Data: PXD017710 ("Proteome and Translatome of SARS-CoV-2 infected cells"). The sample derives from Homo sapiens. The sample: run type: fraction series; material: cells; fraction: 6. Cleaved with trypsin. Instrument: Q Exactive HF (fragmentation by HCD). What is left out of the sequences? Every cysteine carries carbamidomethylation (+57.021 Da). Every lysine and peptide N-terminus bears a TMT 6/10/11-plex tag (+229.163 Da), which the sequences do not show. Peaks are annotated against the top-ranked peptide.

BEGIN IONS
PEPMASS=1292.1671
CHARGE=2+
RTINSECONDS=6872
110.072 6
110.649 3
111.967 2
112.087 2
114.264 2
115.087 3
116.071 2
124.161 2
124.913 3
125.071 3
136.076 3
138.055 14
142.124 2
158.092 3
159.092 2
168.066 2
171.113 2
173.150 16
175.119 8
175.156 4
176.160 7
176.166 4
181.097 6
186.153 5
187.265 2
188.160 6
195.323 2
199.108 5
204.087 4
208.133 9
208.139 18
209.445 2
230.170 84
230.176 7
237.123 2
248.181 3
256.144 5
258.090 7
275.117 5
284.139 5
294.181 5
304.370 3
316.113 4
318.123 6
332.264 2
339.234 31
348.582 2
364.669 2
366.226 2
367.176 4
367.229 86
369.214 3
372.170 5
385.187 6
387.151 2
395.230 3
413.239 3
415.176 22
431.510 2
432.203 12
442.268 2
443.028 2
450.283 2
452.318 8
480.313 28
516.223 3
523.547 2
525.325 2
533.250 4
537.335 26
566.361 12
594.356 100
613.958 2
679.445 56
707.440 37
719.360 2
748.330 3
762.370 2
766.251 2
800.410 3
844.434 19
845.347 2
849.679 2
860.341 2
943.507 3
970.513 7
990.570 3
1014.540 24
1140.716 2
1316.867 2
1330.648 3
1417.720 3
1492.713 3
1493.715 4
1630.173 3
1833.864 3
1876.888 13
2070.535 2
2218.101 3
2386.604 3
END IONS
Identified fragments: 175.12 y(1) +R, 432.20 y(3) +PC, 533.25 y(4) +T, 844.43 y(7) +PTL, 943.51 y(8) +V, 1014.54 y(9) +A, 1492.71 y(13), 1876.89 y(16) +PWT, 367.23 b(1) +H, 480.31 b(2) +L, 537.34 b(3) +G, 594.36 b(4) +G, 707.44 b(5) +I, 990.57 b(7) +PW, 158.09 y(1)-17, 318.12 y(2)-17, 415.18 y(3)-17, 516.22 y(4)-17, 339.23 a(1), 452.32 a(2), 566.36 a(4), 679.45 a(5), 171.11 internal LG, 181.10 internal PT-18, 199.11 internal PT, 256.14 internal PW-28, 258.09 internal PC, 284.14 internal PW, 316.11 internal AED, 367.18 internal PWT-18, 369.21 internal AVPT, 385.19 internal PWT, 387.15 internal AEDA, 413.24 internal PTLT, 748.33 internal PWTYAE, 110.07 immonium H, 112.09 immonium R-17, 136.08 immonium Y, 159.09 immonium W, 230.17 whole tag, 1493.72 y(13) isotope
Proposed sequence: HLGGIPWTYAEDAVPTLTPCR
Estimated confidence: 99%
Formula: C114[13C]4H180N29[15N]O33S
Precursor error: +1.6 ppm
Bonds covered: 13 of 20
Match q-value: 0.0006
Protein match: Cytochrome b-c1 complex subunit 1, mitochondrial (UQCRC1, P31930)
Residues: 249-269
Protein's organism: Homo sapiens